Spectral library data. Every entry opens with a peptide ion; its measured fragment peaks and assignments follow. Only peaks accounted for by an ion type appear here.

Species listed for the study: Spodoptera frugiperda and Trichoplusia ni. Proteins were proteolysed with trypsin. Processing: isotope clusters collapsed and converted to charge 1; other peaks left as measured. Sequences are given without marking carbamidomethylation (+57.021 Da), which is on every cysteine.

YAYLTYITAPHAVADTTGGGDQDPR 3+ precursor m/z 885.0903
<peaks>
110.072,3 "imm. H"
136.076,56 "imm. Y"
175.119,7 "y1"
197.128,2 "LT-H2O internal"
207.112,16 "a2"
209.104,1 "HA internal"
215.139,2 "LT internal"
235.106,21 "b2"
237.123,3 "TY-CO internal"
249.160,8 "YL-CO internal"
255.144,3 "y2-NH3"
265.118,5 "TY internal"
272.172,100 "y2"
277.155,6 "YL internal"
306.156,5 "APH internal"
348.192,2 "AYL internal"
360.192,7 "YLT-H2O internal"
378.202,6 "YLT internal"
398.171,15 "b3"
405.222,3 "PHAV internal"
449.239,2 "AYLT internal"
476.260,2 "PHAVA internal"
515.256,4 "y4"
591.287,2 "PHAVAD internal"
594.294,2 "b5-H2O"
801.347,3 "y8"
1003.443,5 "y10"
1118.464,3 "y11"
1288.577,4 "y13"
1359.613,2 "y14"
1496.677,2 "y15"
1593.727,8 "y16"
2041.966,2 "y20"
</peaks>
Estimated probability: 99%

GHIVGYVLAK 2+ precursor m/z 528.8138
<peaks>
110.071,20 "imm. H"
129.102,34 "y1-H2O"
130.086,23 "y1-NH3"
136.076,21 "imm. Y"
147.113,37 "y1"
167.093,26 "a2"
185.165,4 "IV-CO internal"
195.088,100 "b2"
200.139,5 "y2-H2O"
201.124,3 "y2-NH3"
213.159,4 "IV internal"
218.150,17 "y2"
221.091,4 "GY internal"
270.181,4 "IVG internal"
308.171,26 "b3"
320.160,18 "VGY internal"
331.233,11 "y3"
419.225,4 "VGYV internal"
433.244,9 "IVGY internal"
599.326,5 "a6"
627.324,8 "b6"
650.387,5 "y6"
726.394,8 "b7"
749.456,9 "y7"
862.541,5 "y8"
</peaks>
Estimated probability: 99%

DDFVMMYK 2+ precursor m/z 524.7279
<peaks>
120.081,100 "imm. F"
129.102,20 "y1-H2O"
130.086,14 "y1-NH3"
136.076,15 "imm. Y"
147.113,23 "y1"
203.066,17 "a2"
203.121,4 "VM-CO internal"
219.149,16 "FV-CO internal"
231.061,15 "b2"
231.116,9 "VM internal"
235.093,4 "MM-CO internal"
247.144,11 "FV internal"
263.086,9 "MM internal"
292.166,5 "y2-H2O"
310.176,34 "y2"
362.157,5 "VMM internal"
378.132,6 "b3"
378.187,8 "FVM internal"
426.149,2 "MMY internal"
441.217,14 "y3"
572.257,23 "y4"
671.326,13 "y5"
818.395,6 "y6"
</peaks>
Estimated probability: 99%

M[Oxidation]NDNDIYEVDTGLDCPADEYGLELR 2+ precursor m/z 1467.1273
<peaks>
136.075,7 "imm. Y"
175.119,35 "y1"
198.087,6 "b2-CH4SO"
230.078,14 "ND internal"
245.060,6 "b2-NH3"
262.086,26 "b2"
288.203,49 "y2"
293.112,8 "YE internal"
313.115,6 "b3-CH4SO"
343.162,9 "NDI internal"
345.104,9 "DND internal"
360.087,7 "b3-NH3"
377.112,22 "b3"
417.246,22 "y3"
459.146,14 "NDND internal"
474.130,7 "b4-NH3"
491.152,15 "b4"
530.330,7 "y4"
542.181,10 "b5-CH4SO"
587.351,45 "y5"
588.174,15 "b5-H2O"
589.157,36 "b5-NH3"
606.181,67 "b5"
655.268,7 "b6-CH4SO"
691.269,15 "a6"
701.255,6 "b6-H2O"
702.241,20 "b6-NH3"
719.266,15 "b6"
750.413,41 "y6"
861.443,11 "y7-H2O"
865.304,7 "b7-NH3"
879.457,80 "y7"
1162.575,83 "y10"
1304.588,9 "y11-H2O"
1322.606,100 "y11"
1437.636,37 "y12"
1607.735,36 "y14"
1708.791,32 "y15"
1805.807,7 "y16-H2O"
1823.815,63 "y16"
1922.886,16 "y17"
2051.910,11 "y18"
2214.979,13 "y19"
</peaks>
Estimated probability: 99%

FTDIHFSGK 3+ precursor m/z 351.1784
<peaks>
110.072,16 "imm. H"
120.081,100 "imm. F"
129.102,14 "y1-H2O"
130.086,8 "y1-NH3"
147.113,10 "y1"
186.124,2 "y2-H2O"
189.087,3 "TD-CO internal"
204.134,8 "y2"
217.082,5 "TD internal"
221.128,6 "a2"
231.113,1 "b2-H2O"
249.123,2 "b2"
251.150,4 "IH internal"
257.140,4 "HF-CO internal"
285.135,8 "HF internal"
291.166,8 "y3"
366.177,3 "DIH internal"
398.217,2 "IHF internal"
420.222,2 "y4-H2O"
429.187,1 "HFSG internal"
438.234,12 "y4"
467.225,2 "TDIH internal"
557.281,1 "y5-H2O"
575.294,19 "y5"
688.377,6 "y6"
803.406,3 "y7"
</peaks>
Estimated probability: 99%

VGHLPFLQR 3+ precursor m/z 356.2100
<peaks>
110.072,53 "imm. H"
120.081,88 "imm. F"
129.102,37 "a2"
157.109,5 "y1-H2O"
158.093,8 "y1-NH3"
167.093,14 "GH-CO internal"
175.119,63 "y1"
195.088,81 "GH internal"
217.134,12 "PF-CO internal"
223.155,8 "HL-CO internal"
242.150,8 "LQ internal"
245.128,7 "PF internal"
251.150,13 "HL internal"
286.151,34 "y2-NH3"
294.156,90 "b3"
303.177,88 "y2"
308.172,40 "GHL internal"
379.245,21 "a4"
399.235,7 "y3-NH3"
407.240,38 "b4"
416.262,100 "y3"
476.299,8 "a5"
504.293,15 "b5"
563.330,34 "y4"
623.367,19 "a6"
643.355,6 "y5-NH3"
651.361,10 "b6"
660.382,74 "y5"
773.466,17 "y6"
</peaks>
Estimated probability: 99%